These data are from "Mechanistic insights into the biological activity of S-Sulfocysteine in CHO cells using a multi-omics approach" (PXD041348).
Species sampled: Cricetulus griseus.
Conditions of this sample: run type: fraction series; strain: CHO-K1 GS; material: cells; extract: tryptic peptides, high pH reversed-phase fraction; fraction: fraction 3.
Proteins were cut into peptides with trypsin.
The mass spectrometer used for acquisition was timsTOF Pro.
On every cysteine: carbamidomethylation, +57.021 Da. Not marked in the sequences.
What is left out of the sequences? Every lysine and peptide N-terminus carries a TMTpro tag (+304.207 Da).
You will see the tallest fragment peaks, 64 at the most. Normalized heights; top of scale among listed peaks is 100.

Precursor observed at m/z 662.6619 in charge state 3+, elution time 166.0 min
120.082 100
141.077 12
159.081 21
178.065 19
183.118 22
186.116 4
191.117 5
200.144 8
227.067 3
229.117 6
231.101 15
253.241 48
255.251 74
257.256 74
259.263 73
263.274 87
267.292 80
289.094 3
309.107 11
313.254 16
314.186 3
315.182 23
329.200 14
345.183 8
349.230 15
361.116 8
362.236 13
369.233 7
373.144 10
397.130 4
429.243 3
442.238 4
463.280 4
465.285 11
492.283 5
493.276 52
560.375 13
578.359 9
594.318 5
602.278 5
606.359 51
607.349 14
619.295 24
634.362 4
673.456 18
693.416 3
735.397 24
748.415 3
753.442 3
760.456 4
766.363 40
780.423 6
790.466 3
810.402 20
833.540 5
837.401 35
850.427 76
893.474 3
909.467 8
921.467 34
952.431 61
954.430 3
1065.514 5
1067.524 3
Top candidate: GMLEDALDAFCQVGR
Confidence: 99%
Modified residues: only the fixed ones
Chemical formula: C78[13C]7H137N21[15N]2O27S2
Monoisotopic mass: 1984.9671 Da
Bonds covered: 10 of 14
Protein: Solute carrier family 35 member F6 (Slc35f6, G3GXR3)
Protein positions: 244-258
What each peak is: immonium F 120.08, LD internal 229.12, CQ internal 289.09, y3-NH3 314.19, b1 362.24, y4-NH3 442.24, a2 465.29, b2 493.28, a3 578.36, y5-NH3 602.28, b3 606.36, y5 619.30, b4 735.40, y6 766.36, y7 837.40, b5 850.43, a6 893.47, b6 921.47, y8 952.43, y9 1065.51